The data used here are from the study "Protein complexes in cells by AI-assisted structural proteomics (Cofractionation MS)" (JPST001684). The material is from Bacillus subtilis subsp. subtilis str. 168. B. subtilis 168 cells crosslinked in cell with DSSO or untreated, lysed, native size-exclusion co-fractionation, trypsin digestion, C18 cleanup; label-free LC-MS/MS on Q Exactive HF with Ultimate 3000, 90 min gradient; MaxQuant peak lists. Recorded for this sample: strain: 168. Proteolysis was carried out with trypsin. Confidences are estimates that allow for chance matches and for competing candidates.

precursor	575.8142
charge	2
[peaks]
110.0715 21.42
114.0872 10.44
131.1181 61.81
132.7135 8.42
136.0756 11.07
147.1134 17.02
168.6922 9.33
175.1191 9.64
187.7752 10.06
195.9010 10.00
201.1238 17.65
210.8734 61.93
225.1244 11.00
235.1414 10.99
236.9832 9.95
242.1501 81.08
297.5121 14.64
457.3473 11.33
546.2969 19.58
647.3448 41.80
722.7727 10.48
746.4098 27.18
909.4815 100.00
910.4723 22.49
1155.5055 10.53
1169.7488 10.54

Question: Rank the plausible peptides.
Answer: LQYVTTVNGR
Estimated probability: 0.99

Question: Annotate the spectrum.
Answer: 136.08 immonium Y, 175.12 y1, 201.12 internal VT, 225.12 b2-NH3, 242.15 b2, 546.30 y5, 647.34 y6, 746.41 y7, 909.48 y8